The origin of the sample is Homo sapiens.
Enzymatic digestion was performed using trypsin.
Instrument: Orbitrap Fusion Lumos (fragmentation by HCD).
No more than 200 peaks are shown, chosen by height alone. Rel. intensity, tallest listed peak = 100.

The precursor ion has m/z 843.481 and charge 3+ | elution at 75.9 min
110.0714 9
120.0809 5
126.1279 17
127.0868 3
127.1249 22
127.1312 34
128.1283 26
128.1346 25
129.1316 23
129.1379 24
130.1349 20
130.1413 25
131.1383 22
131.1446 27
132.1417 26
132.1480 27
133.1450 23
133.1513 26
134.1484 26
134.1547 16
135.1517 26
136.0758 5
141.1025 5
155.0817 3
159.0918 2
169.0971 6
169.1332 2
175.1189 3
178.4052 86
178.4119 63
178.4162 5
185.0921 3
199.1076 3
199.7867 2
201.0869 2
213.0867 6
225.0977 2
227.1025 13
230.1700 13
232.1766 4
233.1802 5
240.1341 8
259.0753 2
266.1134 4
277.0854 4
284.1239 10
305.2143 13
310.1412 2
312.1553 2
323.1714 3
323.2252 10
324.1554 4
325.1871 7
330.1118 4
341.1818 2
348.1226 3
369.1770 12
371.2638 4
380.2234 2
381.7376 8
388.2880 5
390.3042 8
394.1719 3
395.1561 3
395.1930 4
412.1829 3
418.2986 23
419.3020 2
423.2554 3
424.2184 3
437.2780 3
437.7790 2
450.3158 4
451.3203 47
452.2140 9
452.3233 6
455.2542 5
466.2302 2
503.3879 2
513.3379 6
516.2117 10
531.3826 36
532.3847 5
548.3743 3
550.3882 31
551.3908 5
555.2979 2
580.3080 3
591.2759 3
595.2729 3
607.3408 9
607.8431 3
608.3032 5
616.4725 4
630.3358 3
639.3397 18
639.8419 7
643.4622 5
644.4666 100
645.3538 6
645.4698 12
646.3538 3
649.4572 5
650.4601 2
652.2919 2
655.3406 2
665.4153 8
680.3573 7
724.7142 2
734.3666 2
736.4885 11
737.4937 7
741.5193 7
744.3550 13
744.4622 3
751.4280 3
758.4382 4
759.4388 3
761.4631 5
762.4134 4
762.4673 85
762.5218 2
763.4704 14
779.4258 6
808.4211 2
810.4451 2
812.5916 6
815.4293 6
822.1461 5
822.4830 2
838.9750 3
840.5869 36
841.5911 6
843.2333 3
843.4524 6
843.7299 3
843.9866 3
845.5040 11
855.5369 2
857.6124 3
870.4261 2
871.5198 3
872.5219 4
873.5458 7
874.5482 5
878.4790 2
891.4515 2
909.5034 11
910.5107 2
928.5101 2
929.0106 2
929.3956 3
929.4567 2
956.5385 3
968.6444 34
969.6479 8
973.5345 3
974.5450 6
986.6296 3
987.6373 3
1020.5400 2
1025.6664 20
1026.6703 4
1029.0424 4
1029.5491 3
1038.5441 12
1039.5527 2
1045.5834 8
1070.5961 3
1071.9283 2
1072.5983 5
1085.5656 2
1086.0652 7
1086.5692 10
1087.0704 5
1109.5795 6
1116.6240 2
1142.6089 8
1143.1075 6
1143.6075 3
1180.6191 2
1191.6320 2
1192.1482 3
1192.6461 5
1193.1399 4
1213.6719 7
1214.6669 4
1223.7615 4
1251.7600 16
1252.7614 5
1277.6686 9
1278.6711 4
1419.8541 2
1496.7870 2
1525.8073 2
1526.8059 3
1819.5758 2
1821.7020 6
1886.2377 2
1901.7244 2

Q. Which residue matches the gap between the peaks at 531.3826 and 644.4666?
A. The distance between the peaks is 113.0840, which fits the residue mass of leucine or isoleucine (L/I), 113.0841.

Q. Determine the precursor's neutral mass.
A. Mass (neutral) 2527.421 Da, computed as (m/z − 1.00728) × 3.

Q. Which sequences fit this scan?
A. (tmtpro)-IILPVQGPEPAAEM(ox)PDVK(tmtpro), 99%

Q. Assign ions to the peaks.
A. 126.13 tag reporter, 127.09 int(GP-CO), 127.12 tag reporter, 127.13 tag reporter, 128.13 tag reporter, 128.13 tag reporter, 129.13 tag reporter, 129.14 tag reporter, 130.13 tag reporter, 130.14 tag reporter, 131.14 tag reporter, 131.14 tag reporter, 132.14 tag reporter, 132.15 tag reporter, 133.15 tag reporter, 133.15 tag reporter, 134.15 tag reporter, 134.15 tag reporter, 135.15 tag reporter, 141.10 int(PA-CO), 155.08 int(GP), 169.10 int(PA), 185.09 int(PD-CO), 199.11 int(PE-CO), 201.09 int(AE), 213.09 int(PD), 227.10 int(PE), 240.13 int(PAA), 259.08 int(EM(ox)-H2O), 266.11 int(GPE-H2O), 277.09 int(EM(ox)), 284.12 int(GPE), 305.21 intact tag, 312.16 int(PDV), 324.16 int(PEP), 325.19 int(PVQ), 330.11 int(AEM(ox)-H2O), 348.12 int(AEM(ox)), 369.18 int(EPAA), 381.74 y4++, 390.30 a1, 395.19 int(PEPA), 412.18 int(QGPE), 418.30 b1, 419.30 b1 13C, 423.26 y5-CH4SO++, 451.32 y1, 452.32 y1 13C, 455.25 y5++, 466.23 int(PEPAA), 503.39 a2, 516.21 int(PAAEM(ox)), 531.38 b2, 532.38 b2 13C, 550.39 y2, 551.39 y2 13C, 555.30 y7++, 595.27 int(PEPAAE), 607.34 y9-CH4SO++, 607.84 y9-CH4SO++ 13C, 608.30 int(PVQGPE), 616.47 a3, 630.34 y9-H2O++, 639.34 y9++, 639.84 y9++ 13C, 644.47 b3, 645.47 b3 13C, 665.42 y3, 741.52 b4, 744.46 y4-H2O, 762.47 y4, 763.47 y4 13C, 812.59 a5, 822.15 precursor-CH4SO+++, 822.48 precursor-CH4SO+++ 13C, 840.59 b5, 841.59 b5 13C, 845.50 y5-CH4SO, 909.50 y5, 910.51 y5 13C, 968.64 b6, 969.65 b6 13C, 974.55 y6-CH4SO, 1020.54 y6-H2O, 1025.67 b7, 1026.67 b7 13C, 1038.54 y6, 1039.55 y6 13C, 1045.58 y7-CH4SO, 1109.58 y7, 1116.62 y8-CH4SO, 1180.62 y8, 1213.67 y9-CH4SO, 1214.67 y9-CH4SO 13C, 1223.76 a9, 1251.76 b9, 1252.76 b9 13C, 1277.67 y9, 1278.67 y9 13C, 1419.85 b11, 1496.79 y12-CH4SO

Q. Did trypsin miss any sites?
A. It has none.

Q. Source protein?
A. A-kinase anchor protein 13 (AKAP13, Q12802), residues 1335 to 1352.

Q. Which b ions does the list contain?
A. b1, b2, b3, b4, b5, b6, b7, b9 and b11.

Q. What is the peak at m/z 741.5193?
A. m/z: 741.5193 | Ion: b4 | Description: the first 4 residues (IILP), charge 1+